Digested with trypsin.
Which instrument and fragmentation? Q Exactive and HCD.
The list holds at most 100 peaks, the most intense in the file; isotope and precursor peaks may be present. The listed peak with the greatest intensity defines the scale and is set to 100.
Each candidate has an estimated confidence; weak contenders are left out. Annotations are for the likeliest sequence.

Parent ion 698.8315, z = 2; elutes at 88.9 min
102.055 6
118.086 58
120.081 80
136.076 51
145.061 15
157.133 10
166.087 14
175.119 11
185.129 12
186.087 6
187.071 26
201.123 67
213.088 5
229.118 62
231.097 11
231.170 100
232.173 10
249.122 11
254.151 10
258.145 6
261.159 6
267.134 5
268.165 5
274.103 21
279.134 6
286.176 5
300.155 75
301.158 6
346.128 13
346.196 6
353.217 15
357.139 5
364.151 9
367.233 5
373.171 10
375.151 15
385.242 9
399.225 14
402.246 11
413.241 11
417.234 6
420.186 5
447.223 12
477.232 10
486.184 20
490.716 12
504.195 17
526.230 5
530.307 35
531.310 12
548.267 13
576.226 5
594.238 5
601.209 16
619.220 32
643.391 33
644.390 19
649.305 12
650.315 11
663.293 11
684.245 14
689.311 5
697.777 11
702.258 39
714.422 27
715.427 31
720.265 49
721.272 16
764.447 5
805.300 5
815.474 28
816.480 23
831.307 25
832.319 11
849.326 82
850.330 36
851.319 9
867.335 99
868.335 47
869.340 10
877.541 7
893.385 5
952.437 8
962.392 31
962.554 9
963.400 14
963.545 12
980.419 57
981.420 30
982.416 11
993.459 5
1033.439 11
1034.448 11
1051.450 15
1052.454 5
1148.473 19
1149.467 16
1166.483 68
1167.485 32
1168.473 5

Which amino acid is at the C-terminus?
V (valine).

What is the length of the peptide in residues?
13 residues long.

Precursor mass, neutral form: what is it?
Multiplying (m/z − 1.00728) by 2 gives a neutral mass of 1395.648 Da.

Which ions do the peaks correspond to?
102.06: immonium E | 118.09: y1 | 120.08: immonium F | 145.06: b2 | 157.13: internal IA-CO | 185.13: internal IA | 187.07: internal GE | 201.12: internal DL-CO | 213.09: internal ET-H2O | 229.12: internal DL | 231.10: internal ET | 231.17: y2 | 232.17: y2 13C | 249.12: internal TF | 261.16: internal FI | 274.10: b3 | 300.16: internal IAD | 301.16: internal IAD 13C | 346.20: y3 | 357.14: b4-H2O | 364.15: internal DTF | 375.15: b4 | 399.23: y4-H2O | 413.24: internal IADL | 417.23: y4 | 447.22: internal FIAD | 477.23: internal DTFI | 486.18: b5-H2O | 504.20: b5 | 601.21: b6-H2O | 619.22: b6 | 702.26: b7-H2O | 720.27: b7 | 721.27: b7 13C | 849.33: b8-H2O | 850.33: b8-H2O 13C | 867.34: b8 | 868.34: b8 13C | 869.34: b8 13C2 | 980.42: b9 | 981.42: b9 13C | 982.42: b9 13C2 | 1033.44: b10-H2O | 1034.45: b10-H2O 13C | 1051.45: b10 | 1052.45: b10 13C | 1148.47: b11-H2O | 1149.47: b11-H2O 13C | 1166.48: b11 | 1167.49: b11 13C

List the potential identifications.
SGETEDTFIADLV
Reliability: 0.99

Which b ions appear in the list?
b2, b3, b4, b5, b6, b7, b8, b9, b10 and b11.

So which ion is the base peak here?
You are looking at y2 at m/z 231.170, which corresponds to the last 2 residues (LV), charge 1+.

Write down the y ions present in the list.
y1, y2, y3 and y4.

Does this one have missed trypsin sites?
Missed sites: 0.